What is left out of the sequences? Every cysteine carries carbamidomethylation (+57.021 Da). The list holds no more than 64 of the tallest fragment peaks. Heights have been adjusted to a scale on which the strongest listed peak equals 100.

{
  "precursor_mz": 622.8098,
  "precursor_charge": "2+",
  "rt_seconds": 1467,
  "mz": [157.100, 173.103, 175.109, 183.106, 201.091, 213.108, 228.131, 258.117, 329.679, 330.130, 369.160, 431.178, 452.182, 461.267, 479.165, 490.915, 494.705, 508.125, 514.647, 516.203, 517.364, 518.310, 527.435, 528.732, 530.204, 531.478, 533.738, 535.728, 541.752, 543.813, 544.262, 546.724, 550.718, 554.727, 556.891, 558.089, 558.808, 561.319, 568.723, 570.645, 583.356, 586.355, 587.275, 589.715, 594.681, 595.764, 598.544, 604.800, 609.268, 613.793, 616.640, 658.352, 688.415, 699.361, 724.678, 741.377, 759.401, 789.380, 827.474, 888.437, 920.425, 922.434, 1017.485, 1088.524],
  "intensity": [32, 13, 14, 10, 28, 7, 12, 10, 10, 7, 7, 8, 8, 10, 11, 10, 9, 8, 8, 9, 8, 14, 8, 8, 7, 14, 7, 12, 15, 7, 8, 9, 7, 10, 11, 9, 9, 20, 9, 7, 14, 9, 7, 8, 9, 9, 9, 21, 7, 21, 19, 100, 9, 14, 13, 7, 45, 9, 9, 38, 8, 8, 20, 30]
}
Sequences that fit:
- GVAEETPGTLDR	90%
Theoretical neutral mass: 1243.6044 Da
Precursor error: +0.5 ppm
Cleavages seen: 5 of 11
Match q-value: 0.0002
Protein: RNA recognition motif-containing protein (TGME49_240710, S8FAJ1)
Organism: Toxoplasma gondii
Observed mass: 1243.605 Da
Labelled peaks: 658.35 is y6; 329.68 is y6++; 759.40 is y7 +T; 888.44 is y8 +E; 1017.49 is y9 +E; 1088.52 is y10 +A; 157.10 is b2 +GV; 228.13 is b3 +A; 587.28 is b6 +EET; 330.13 is int(AEE); 431.18 is int(AEET)

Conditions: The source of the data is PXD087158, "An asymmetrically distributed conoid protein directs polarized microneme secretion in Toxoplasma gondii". The sample was taken from Toxoplasma gondii ME49. The sample: extract: streptavidin enrichment of biotinylated proteins, in-gel tryptic digest. The sample was digested using trypsin.